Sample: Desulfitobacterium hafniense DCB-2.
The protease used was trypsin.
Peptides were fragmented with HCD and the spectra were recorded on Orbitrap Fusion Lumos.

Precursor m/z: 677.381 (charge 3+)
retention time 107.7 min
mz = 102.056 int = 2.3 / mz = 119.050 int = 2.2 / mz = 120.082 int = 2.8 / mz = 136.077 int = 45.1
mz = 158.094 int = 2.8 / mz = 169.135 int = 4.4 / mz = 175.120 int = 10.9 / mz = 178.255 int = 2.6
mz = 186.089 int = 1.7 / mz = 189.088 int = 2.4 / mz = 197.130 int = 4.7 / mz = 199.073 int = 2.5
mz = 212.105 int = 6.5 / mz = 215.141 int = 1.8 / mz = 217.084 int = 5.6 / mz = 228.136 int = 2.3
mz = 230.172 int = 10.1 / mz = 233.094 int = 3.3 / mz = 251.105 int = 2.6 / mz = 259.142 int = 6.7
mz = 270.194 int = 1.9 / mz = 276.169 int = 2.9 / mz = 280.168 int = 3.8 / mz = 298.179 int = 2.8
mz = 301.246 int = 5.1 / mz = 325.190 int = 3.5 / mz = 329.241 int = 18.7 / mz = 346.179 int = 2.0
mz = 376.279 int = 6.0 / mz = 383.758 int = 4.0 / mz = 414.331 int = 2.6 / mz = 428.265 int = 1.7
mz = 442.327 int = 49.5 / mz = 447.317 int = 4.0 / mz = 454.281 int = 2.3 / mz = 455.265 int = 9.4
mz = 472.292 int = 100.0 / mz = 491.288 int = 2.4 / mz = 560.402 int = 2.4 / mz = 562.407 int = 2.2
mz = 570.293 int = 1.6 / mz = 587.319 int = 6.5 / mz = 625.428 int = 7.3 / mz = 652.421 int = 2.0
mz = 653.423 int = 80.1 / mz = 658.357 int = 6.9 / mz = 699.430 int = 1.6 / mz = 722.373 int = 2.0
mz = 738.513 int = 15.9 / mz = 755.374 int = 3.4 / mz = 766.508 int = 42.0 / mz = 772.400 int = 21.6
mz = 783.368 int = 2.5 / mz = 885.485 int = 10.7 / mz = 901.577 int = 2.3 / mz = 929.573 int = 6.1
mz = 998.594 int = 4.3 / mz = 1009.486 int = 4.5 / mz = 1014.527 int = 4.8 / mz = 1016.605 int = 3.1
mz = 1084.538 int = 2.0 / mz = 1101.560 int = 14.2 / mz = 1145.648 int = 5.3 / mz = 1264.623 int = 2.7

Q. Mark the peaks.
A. 175.120 y1, 276.169 y2, 472.292 y4, 587.319 y5, 658.357 y6, 772.400 y7, 885.485 y8, 1014.527 y9, 1101.560 y10, 1264.623 y11, 329.241 b1, 442.327 b2, 653.423 b4, 766.508 b5, 929.573 b6, 1016.605 b7, 1145.648 b8, 158.094 y1-NH3, 259.142 y2-NH3, 454.281 y4-H2O, 455.265 y4-NH3, 228.136 y4-NH3 2+, 570.293 y5-NH3, 755.374 y7-NH3, 1084.538 y10-NH3, 998.594 b7-H2O, 301.246 a1, 414.331 a2, 625.428 a4, 738.513 a5, 901.577 a6, 169.135 int. PV-CO, 186.089 int. NA, 189.088 int. SE-CO, 197.130 int. PV, 199.073 int. SE-H2O, 212.105 int. PN, 217.084 int. SE, 233.094 int. YS-H2O, 251.105 int. YS, 280.168 int. PVT-H2O, 298.179 int. PVT, 325.190 int. LPN, 102.056 Imm-E, 136.077 Imm-Y, 230.172 whole tag

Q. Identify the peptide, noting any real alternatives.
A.
- (tmt)-VLPNLYSELNADPVTR | 99%

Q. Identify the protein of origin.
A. Uroporphyrinogen decarboxylase (URO-D) domain-containing protein (Dhaf_3885, B8FSB3), residues 124 to 139.